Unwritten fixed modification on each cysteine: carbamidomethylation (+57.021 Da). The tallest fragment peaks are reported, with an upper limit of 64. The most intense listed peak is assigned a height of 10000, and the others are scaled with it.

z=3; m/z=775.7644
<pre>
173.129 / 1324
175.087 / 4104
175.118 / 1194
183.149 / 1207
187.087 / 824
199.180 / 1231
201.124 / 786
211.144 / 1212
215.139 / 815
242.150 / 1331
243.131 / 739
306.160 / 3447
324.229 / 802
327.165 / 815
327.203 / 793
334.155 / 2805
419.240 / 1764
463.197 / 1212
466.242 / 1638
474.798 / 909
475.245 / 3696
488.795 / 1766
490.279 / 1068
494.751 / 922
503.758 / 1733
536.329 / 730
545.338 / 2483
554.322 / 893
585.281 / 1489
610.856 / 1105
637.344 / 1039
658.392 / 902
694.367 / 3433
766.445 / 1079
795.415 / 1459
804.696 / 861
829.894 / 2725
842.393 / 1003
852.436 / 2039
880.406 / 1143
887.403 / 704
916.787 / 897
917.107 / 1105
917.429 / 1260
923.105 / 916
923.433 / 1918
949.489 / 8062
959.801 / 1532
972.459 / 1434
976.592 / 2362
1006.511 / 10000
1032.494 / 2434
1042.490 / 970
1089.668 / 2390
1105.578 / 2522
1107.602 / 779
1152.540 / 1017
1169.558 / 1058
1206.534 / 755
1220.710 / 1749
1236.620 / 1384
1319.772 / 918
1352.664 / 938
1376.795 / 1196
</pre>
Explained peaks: 1006.51 y_10, 949.49 y_9, 475.25 y_9^2, 694.37 y_6, 1105.58 y_11, 545.34 b_10^2, 1089.67 b_10, 852.44 y_8, 488.80 b_9^2, 419.24 y_3, 1220.71 b_11, 503.76 y_10^2, 466.24 y_9-H2O^2, 795.42 y_7, 1236.62 y_12, 211.14 b_2, 183.15 a_2, 1376.80 b_13, 175.12 y_1, 610.86 b_11^2, 766.45 b_7, 490.28 y_4, 637.34 y_5, 494.75 y_10-H2O^2, 1319.77 b_12, 327.17 internal-PQT, 324.23 internal-PII, 327.20 internal-PTK, 536.33 b_10-H2O^2
Candidates:
  LPTKPQTPIIMVGPGTGFAPFR [very strong]
Chemical formula: C109H173N27O27S; Calculated mass: 2324.2715 Da; Precursor error: -0.1 ppm; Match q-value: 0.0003; From protein: NADPH--cytochrome P450 reductase (PSYICH_LOCUS1634, A0A9P0CGC0); Position in protein: 541-562; Order taken from the database: L1-P2, T3-T7, P8-I9, P20-F21

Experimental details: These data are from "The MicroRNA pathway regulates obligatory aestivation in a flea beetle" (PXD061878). Sampled organism(s): Psylliodes chrysocephalus. Sample details: material: whole body, adult females (pool of 4). The protease used was trypsin. The spectra come from Q Exactive, and fragmentation was by HCD.